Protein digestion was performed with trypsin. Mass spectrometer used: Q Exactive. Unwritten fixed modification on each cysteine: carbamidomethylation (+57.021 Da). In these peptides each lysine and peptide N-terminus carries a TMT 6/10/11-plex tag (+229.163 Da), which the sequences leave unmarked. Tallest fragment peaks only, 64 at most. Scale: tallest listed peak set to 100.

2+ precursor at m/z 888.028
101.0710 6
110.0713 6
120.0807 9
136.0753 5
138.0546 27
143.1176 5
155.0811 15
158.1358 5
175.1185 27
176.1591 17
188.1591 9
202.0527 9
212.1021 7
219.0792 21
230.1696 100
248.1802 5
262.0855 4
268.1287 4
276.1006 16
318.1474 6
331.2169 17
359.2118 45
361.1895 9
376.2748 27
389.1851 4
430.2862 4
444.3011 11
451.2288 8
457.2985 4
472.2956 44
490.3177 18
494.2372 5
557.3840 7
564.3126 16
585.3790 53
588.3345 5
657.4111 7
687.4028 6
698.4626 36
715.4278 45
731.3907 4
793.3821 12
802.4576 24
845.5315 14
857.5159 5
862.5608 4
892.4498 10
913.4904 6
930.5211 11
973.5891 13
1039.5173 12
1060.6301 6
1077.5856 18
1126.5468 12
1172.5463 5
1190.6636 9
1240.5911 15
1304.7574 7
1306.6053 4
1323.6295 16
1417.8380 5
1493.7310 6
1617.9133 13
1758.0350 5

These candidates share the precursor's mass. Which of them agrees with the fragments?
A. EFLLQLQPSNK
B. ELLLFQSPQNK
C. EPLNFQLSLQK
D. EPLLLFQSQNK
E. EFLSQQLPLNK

Answer B: ELLLFQSPQNK.

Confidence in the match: very high, 99%
Fragment matches: 101.07 [imm(Q)], 120.08 [imm(F)], 230.17 [intact tag], 331.22 [a1], 359.21 [b1], 376.27 [y1], 444.30 [a2], 472.30 [b2], 490.32 [y2], 557.38 [a3], 585.38 [b3], 698.46 [b4], 715.43 [y4], 802.46 [y5], 845.53 [b5], 913.49 [y6-NH3], 930.52 [y6], 973.59 [b6], 1060.63 [b7], 1077.59 [y7], 1190.66 [y8]